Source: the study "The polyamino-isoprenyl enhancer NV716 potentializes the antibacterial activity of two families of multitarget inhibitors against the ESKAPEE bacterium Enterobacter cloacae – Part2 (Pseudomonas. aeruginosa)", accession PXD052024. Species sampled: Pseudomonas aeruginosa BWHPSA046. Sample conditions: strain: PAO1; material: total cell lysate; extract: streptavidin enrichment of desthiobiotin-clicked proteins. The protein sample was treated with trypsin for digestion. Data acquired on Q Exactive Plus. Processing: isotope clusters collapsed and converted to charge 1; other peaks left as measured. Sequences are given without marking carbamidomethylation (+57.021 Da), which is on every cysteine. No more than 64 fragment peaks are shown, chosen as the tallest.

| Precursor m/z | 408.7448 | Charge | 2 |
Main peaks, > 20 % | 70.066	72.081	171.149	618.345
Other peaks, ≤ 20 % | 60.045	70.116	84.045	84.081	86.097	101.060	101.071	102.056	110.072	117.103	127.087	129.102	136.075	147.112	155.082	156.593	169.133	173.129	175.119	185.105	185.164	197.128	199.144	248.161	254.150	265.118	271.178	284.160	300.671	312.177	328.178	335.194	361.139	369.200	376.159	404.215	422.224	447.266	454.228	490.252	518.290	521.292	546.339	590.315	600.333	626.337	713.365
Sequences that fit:
#1 VVPVSSTK [0.99]
Formula: C36H65N9O12 | Monoisotopic mass: 815.4753 Da | Matched intensity: 75% | Bonds covered: 6 of 7 | Species: Pseudomonas aeruginosa | Observed mass: 815.475 Da
Assignments: [(147.11, "y1+"), (248.16, "y2+"), (335.19, "y3+"), (422.22, "y4+"), (521.29, "y5+"), (618.35, "y6+"), (199.14, "b2+"), (129.10, "y1-H2O+"), (404.22, "y4-H2O+"), (600.33, "y6-H2O+"), (300.67, "y6-H2O++"), (171.15, "a2+"), (169.13, "VP-CO internal"), (197.13, "VP internal"), (284.16, "PVS internal"), (60.05, "imm S"), (70.07, "imm P"), (72.08, "imm V"), (84.08, "imm K-NH3")]